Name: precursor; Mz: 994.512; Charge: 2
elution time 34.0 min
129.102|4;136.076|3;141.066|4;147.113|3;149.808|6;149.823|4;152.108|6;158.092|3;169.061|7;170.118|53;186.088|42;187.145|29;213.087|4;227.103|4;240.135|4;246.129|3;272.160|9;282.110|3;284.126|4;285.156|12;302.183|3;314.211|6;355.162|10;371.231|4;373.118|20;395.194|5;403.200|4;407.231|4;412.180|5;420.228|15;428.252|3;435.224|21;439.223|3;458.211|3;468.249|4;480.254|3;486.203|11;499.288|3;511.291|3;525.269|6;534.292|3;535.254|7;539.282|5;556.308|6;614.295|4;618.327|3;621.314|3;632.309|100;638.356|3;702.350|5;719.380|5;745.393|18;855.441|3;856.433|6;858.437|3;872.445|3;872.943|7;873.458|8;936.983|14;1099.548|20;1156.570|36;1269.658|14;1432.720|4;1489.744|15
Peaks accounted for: 147.113: y1 +K | 420.228: y3 +C(cam)L | 535.254: y4 +D | 632.309: y5 +P | 745.393: y6 +L | 873.458: y7 +Q | 1099.548: y9 +PE | 1156.570: y10 +G | 1269.658: y11 +L | 1432.720: y12 +Y | 1489.744: y13 +G | 186.088: b2 +AN | 285.156: b3 +V | 499.288: b4 +K(hib) | 556.308: b5 +G | 719.380: b6 +Y | 129.102: y1-H2O | 403.200: y3-NH3 | 614.295: y5-H2O | 855.441: y7-H2O | 856.433: y7-NH3 | 169.061: b2-NH3 | 539.282: b5-NH3 | 702.350: b6-NH3 | 872.445: b8-NH3 | 158.092: a2 | 213.087: internal PD | 227.103: internal PE | 272.160: internal K(hib)G | 284.126: internal GPE | 314.211: internal VK(hib) | 355.162: internal PEQ | 371.231: internal VK(hib)G | 373.118: internal PDC(cam) | 428.252: internal NVK(hib) | 435.224: internal K(hib)GY | 468.249: internal PEQL | 486.203: internal LPDC(cam) | 534.292: internal VK(hib)GY | 136.076: immonium Y
Likeliest peptide: ANVK(hib)GYLGPEQLPDC(cam)LK - 90%
Modifications: hydroxyisobutyrylation on K4 and carbamidomethylation on C15
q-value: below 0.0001
Measured neutral mass: 1987.009 Da
Residues the ladder does not order: A1-N2, P9-E10, C15-L16

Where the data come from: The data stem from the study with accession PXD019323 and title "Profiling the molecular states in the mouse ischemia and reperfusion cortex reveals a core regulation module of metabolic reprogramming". Sample source (organism): Mus musculus. Protease: trypsin. Instrument: Q Exactive Plus (fragmentation by HCD).